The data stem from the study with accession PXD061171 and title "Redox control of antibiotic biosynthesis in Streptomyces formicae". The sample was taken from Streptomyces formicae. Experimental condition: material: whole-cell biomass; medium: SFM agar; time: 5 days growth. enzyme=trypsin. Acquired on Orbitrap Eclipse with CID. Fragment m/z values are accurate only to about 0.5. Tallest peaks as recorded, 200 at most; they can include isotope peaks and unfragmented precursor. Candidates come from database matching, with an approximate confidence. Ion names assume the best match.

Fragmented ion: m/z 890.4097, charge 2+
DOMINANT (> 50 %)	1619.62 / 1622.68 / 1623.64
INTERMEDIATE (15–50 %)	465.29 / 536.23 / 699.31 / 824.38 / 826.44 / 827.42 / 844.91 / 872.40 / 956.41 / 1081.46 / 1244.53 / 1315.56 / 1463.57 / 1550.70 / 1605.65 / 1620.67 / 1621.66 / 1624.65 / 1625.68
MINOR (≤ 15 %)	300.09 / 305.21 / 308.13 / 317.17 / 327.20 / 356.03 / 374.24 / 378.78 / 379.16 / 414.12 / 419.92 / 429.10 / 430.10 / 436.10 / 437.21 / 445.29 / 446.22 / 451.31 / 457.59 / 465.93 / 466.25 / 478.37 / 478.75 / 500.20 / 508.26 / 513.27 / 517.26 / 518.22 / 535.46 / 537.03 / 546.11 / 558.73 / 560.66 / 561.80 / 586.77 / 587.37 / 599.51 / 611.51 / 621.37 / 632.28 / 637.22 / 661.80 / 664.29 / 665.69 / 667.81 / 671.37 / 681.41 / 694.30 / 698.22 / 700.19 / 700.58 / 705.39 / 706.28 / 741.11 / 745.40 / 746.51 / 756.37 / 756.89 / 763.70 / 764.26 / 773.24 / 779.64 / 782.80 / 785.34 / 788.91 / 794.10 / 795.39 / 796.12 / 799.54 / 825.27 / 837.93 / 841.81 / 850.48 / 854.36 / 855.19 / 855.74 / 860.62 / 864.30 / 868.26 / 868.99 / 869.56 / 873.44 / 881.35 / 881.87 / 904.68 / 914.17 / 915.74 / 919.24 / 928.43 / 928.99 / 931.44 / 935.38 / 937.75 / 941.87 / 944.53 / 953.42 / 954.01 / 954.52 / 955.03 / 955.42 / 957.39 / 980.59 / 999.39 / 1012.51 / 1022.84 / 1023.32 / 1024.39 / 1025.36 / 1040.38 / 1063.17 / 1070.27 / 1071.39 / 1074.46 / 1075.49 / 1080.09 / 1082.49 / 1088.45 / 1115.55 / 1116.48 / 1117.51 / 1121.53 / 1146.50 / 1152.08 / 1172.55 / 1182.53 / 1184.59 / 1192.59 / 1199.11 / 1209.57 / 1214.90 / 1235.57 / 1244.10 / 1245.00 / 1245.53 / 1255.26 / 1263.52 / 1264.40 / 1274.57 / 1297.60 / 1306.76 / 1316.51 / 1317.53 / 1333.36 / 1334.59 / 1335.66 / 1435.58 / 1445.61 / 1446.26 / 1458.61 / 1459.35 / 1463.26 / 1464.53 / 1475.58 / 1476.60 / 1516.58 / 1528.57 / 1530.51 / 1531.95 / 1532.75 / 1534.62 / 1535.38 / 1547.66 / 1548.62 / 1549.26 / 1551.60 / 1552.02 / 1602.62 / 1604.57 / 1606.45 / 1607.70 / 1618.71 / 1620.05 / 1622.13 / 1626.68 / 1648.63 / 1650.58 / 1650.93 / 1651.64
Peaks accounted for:
317.17,y3 +AAR
517.26,y5 +AE
664.29,y6 +F
824.38,y7 +C(+57.02)
953.42,y8 +E
1024.39,y9 +A
1081.46,y10 +G
1244.53,y11 +Y
1315.56,y12 +A
465.29,b1 +(+304.21)-C(+57.02)
536.23,b2 +A
699.31,b3 +Y
756.37,b4 +G
827.42,b5 +A
956.41,b6 +E
1116.48,b7 +C(+57.02)
1263.52,b8 +F
1334.59,b9 +A
1463.57,b10 +E
1534.62,b11 +A
1605.65,b12 +A
437.21,a1
508.26,a2
671.37,a3
799.54,a5
928.43,a6
881.35,parent-H2O²⁺
700.19,b3 iso1
825.27,y7 iso1
957.39,b6 iso1
1082.49,y10 iso1
1117.51,b7 iso1
1264.40,b8 iso1
1335.66,b9 iso1
1464.53,b10 iso1
Peptide call: (+304.21)-C(+57.02)AYGAEC(+57.02)FAEAAR [0.99]
Calculated mass: 1778.8041 Da
Share of listed intensity explained: 38%
Protein: ATP-dependent helicase DinG (KY5_5930, A0A291QHB8)
Residues: 189-201
Organism: Streptomyces formicae
Measured neutral mass: 1778.805 Da
Order not shown by the fragments: none